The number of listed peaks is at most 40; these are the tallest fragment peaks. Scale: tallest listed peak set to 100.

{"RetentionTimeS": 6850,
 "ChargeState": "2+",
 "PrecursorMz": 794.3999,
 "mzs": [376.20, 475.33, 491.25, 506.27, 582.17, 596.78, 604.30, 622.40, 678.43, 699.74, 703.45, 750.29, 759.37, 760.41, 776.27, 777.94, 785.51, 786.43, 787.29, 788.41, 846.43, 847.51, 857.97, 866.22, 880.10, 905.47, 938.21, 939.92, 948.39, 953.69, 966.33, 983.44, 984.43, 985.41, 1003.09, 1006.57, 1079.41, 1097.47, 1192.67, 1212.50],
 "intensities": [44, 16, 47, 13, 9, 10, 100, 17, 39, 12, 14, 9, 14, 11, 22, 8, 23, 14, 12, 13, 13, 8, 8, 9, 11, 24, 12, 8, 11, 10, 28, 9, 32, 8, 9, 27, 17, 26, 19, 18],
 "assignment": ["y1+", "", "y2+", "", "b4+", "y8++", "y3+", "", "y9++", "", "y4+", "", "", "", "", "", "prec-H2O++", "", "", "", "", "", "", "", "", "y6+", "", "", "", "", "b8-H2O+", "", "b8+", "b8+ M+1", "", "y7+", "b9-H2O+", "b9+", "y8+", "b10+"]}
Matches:
1. TMYWTDSVLDK[+229.1629] (very high, 99%)
Modifications: a TMT 6/10/11-plex tag on K11
Elemental formula: C69[13C]4H111N14[15N]O22S
Calculated mass: 1586.7853 Da
Mass error: -0.1 ppm
Matched intensity: 64%
Bonds covered: 8 of 10
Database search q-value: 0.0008
From protein: Nidogen-2 (NID2, Q14112)
Protein positions: 1199-1209
Precursor neutral mass: 1586.785 Da
Order not fixed by the main ion series: T1-M2, D6-S7

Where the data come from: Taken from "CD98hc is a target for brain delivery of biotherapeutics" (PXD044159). This sample is of Homo sapiens origin. Digestion of the proteins employed trypsin. Peptides were fragmented with CID and the spectra were recorded on Orbitrap Fusion. MS2 resolution: low (0.5 m/z tolerance).